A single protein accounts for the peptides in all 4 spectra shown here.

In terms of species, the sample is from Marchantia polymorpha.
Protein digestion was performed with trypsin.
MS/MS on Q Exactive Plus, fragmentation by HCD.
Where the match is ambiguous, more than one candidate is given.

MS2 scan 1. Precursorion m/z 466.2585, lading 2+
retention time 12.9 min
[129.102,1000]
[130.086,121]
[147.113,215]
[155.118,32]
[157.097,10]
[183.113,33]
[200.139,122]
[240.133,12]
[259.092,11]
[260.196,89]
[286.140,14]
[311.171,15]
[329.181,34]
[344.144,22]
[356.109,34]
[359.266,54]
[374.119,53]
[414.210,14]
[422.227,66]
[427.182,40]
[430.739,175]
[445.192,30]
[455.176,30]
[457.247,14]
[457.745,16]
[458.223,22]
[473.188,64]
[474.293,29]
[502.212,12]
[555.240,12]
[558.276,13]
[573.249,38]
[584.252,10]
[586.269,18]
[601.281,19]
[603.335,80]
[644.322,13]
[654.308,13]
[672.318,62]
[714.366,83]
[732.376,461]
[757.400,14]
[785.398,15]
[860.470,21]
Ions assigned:
ion	m/z
y1+	147.11
y2+	260.20
y3+	359.27
y4+	474.29
y5+	603.34
y6+	732.38
y7+	860.47
y7++	430.74
b2+	200.14
b3+	329.18
b4+	458.22
b5+	573.25
b6+	672.32
b7+	785.40
y1-H2O+	129.10
y1-NH3+	130.09
y6-H2O+	714.37
y7-NH3++	422.23
b2-NH3+	183.11
b3-H2O+	311.17
b5-H2O+	555.24
b6-H2O+	654.31
a6+	644.32
p-H2O++	457.25
p-NH3++	457.75
int EE	259.09
int EDV	344.14
int EED-H2O	356.11
int EED	374.12
int EEDV	473.19
int KEED	502.21
Top hit: AKEEDVIK
Estimated probability: 99%
Could also be: none

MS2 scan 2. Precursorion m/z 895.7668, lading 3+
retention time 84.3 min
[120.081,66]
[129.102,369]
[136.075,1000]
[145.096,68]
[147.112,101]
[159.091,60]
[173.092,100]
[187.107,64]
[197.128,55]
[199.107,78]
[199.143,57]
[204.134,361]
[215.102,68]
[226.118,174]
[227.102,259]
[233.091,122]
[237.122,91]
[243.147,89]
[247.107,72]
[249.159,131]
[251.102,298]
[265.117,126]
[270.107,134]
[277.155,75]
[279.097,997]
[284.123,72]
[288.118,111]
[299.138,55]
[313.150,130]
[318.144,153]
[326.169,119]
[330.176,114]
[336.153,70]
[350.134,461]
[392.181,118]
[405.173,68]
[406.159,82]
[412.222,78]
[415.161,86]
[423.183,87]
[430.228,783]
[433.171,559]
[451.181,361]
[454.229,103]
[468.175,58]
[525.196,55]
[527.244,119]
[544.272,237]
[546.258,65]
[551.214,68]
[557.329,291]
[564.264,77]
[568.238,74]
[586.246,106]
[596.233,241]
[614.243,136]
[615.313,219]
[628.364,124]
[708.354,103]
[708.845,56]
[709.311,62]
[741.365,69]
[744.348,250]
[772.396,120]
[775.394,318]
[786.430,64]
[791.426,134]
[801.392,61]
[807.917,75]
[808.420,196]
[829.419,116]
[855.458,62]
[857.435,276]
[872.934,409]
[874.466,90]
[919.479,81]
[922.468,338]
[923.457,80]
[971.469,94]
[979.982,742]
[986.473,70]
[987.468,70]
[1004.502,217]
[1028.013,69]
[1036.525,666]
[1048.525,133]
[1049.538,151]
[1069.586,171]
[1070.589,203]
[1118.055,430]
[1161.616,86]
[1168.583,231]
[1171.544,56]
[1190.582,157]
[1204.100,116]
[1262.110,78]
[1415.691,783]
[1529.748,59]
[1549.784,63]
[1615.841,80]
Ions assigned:
ion	m/z
y1+	147.11
y2+	204.13
y4+	430.23
y5+	544.27
y6+	615.31
y7+	744.35
y8+	857.44
y9+	1004.50
y10+	1190.58
y12+	1415.69
y12++	708.35
y13++	772.40
y14++	829.42
y15++	872.93
y16++	922.47
y17++	979.98
y18++	1036.53
y19++	1118.06
y20++	1168.58
y21++	1204.10
b2+	279.10
b3+	350.13
b4+	451.18
b5+	614.24
b16++	971.47
y1-H2O+	129.10
y2-NH3+	187.11
y4-H2O+	412.22
y5-NH3+	527.24
y9-NH3+	987.47
y18-NH3++	1028.01
b4-H2O+	433.17
b5-H2O+	596.23
b6-H2O+	709.31
a2+	251.10
a4+	423.18
a5+	586.25
int AT-CO	145.10
int AT	173.09
int PE-CO	199.11
int DV	215.10
int PQ	226.12
int PE	227.10
int TY-CO	237.12
int NK	243.15
int TY-H2O	247.11
int YI-CO	249.16
int TY	265.12
int DAT-H2O	270.11
int YI	277.16
int PEG	284.12
int DAT	288.12
int ATY-H2O	318.14
int SNK	330.18
int ATY	336.15
int YID	392.18
int PQWFLE	801.39
F immonium	120.08
Y immonium	136.08
W immonium	159.09
Top hit: YDATYIDVSNKPQWFLEANPEGK
Estimated probability: 99%
Could also be: none

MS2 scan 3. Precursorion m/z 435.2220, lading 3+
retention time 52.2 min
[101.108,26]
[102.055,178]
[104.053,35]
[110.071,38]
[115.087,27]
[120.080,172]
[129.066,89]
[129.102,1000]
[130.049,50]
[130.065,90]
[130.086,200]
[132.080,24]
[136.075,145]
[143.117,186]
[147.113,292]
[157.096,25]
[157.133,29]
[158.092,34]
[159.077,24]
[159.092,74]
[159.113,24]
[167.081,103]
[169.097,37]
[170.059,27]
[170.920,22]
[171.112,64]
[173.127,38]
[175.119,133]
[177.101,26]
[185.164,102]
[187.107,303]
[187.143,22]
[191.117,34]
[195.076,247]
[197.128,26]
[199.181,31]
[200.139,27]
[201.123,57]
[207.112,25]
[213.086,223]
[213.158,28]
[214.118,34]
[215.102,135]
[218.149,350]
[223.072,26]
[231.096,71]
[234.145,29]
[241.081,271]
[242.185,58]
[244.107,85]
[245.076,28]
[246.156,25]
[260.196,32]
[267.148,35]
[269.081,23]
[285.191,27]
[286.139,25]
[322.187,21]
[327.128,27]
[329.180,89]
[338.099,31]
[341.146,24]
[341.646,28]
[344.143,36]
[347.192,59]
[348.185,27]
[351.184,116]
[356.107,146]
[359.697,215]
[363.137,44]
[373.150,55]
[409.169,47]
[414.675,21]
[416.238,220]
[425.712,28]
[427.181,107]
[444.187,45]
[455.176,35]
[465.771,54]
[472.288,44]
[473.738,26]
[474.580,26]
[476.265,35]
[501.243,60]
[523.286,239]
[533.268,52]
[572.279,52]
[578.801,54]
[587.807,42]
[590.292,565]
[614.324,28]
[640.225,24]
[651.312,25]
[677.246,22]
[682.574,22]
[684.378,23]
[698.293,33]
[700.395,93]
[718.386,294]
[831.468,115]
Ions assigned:
ion	m/z
y1+	147.11
y2+	218.15
y3+	347.19
y4+	533.27
y5+	590.29
y6+	718.39
y6++	359.70
y7+	831.47
y7++	416.24
y8++	465.77
y9++	523.29
y10++	587.81
y1-H2O+	129.10
y1-NH3+	130.09
y2-H2O+	200.14
y2-NH3+	201.12
y3-H2O+	329.18
y5-H2O+	572.28
y6-NH3++	351.18
y10-H2O++	578.80
b2-H2O+	241.08
b3-H2O+	356.11
b4-H2O+	455.18
a1+	102.06
a2+	231.10
int VI-CO	185.16
int DV-CO	187.11
int VI	213.16
int DV	215.10
int IK	242.19
int GW	244.11
int ED	245.08
int EDV	344.14
int GWE	373.15
int GWEA	444.19
int KGWE	501.24
K immonium	101.11
W immonium	159.09
Top hit: EEDVIKGWEAK
Estimated probability: 99%
Could also be: none

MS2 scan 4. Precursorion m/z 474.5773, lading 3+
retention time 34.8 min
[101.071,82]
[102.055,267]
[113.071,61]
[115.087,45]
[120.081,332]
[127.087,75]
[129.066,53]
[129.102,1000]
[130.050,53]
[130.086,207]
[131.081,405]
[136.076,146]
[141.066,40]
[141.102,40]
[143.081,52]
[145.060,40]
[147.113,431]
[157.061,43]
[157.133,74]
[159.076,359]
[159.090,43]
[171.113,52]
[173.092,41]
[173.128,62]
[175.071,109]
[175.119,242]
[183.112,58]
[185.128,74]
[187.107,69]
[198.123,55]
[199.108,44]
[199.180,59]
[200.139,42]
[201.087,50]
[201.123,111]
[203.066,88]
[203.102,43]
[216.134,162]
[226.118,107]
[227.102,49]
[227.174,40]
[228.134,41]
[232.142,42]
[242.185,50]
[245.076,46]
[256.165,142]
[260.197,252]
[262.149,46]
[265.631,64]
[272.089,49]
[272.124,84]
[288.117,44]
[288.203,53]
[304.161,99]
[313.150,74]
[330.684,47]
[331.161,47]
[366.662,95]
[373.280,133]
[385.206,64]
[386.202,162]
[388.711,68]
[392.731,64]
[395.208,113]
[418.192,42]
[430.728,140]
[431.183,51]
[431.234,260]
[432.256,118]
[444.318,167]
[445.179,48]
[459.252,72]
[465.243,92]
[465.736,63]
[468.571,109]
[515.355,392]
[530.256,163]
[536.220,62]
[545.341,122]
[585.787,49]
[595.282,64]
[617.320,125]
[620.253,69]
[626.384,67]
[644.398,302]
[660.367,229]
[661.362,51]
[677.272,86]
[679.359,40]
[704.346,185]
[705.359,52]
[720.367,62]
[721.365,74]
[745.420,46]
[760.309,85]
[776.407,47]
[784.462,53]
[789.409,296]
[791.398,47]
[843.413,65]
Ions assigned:
ion	m/z
y1+	147.11
y2+	260.20
y3+	373.28
y4+	444.32
y5+	515.36
y6+	644.40
y9++	459.25
b2+	216.13
b3+	331.16
b4+	418.19
b6+	620.25
b7+	677.27
y1-H2O+	129.10
y1-NH3+	130.09
y2-H2O+	242.19
y6-H2O+	626.38
y8-H2O+	784.46
y8-H2O++	392.73
y12-NH3++	595.28
b2-H2O+	198.12
b2-NH3+	199.11
b3-H2O+	313.15
b4-NH3++	201.09
b8-H2O+	760.31
b9-H2O++	445.18
p-H2O+++	468.57
int AAL	256.17
int EAA	272.12
int GTE	288.12
int EAAL	385.21
E immonium	102.06
Top hit: SKDSSDGTEAALLK
Estimated probability: 99%
Could also be: none

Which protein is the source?
GST N-terminal domain-containing protein (AXG93_2884s1010, A0A176WL13).

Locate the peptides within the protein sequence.
YDATYIDVSNKPQWFLEANPEGK (113-135), SKDSSDGTEAALLK (188-201), AKEEDVIK (273-280), EEDVIKGWEAK (275-285).

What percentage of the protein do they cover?
A total of 50 of 289 residues (17%).